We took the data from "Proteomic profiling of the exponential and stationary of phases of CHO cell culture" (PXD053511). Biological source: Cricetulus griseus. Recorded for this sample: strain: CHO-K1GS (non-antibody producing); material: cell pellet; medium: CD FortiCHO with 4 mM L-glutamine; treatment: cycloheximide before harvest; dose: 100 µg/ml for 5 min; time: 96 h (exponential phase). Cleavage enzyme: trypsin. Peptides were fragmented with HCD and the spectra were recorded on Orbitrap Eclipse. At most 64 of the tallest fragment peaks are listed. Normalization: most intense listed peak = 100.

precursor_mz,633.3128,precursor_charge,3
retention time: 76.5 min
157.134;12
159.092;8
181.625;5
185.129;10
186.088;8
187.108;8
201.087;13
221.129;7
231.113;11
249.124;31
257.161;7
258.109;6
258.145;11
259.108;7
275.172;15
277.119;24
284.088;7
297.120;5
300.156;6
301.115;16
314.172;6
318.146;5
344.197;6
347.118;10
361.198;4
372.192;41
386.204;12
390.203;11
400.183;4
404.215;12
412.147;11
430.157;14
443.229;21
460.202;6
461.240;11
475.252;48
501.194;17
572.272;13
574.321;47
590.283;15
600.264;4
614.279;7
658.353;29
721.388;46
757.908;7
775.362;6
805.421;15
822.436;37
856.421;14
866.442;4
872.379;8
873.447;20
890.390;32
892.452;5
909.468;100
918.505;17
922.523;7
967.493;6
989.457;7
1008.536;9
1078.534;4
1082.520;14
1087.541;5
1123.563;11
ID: EFLAEGQDVSTFVAEQK
Match confidence: 0.99
Chemical formula: C84H128N20O30
Calculated monoisotopic mass: 1896.9105 Da
Intensity explained: 73%
Bond coverage: 13 of 16
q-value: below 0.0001
Measured neutral mass: 1896.917 Da
Residues whose order the peaks leave open: E1-F2, G6-Q7, Q16-K17
Ion assignments: internal-LA-28 (157.134) | internal-LA (185.129) | internal-GQ (186.088) | internal-VS (187.108) | internal-AE (201.087) | a2 (249.124) | y2-18 (257.161) | internal-EQ (258.109) | y2-17 (258.145) | b2-18 (259.108) | y2 (275.172) | b2 (277.119) | internal-VAE (300.156) | internal-GQD (301.115) | internal-LAE (314.172) | y6^2 (361.198) | b3-18 (372.192) | y3-18 (386.204) | b3 (390.203) | internal-GQDV (400.183) | y3 (404.215) | internal-EGQD (430.157) | b4-18 (443.229) | b4 (461.240) | y4 (475.252) | b5-18 (572.272) | y5 (574.321) | b5 (590.283) | y6 (721.388) | b7 (775.362) | y7 (822.436) | b8-18 (872.379) | b8 (890.390) | y8 (909.468) | b9 (989.457) | y9 (1008.536) | y10 (1123.563)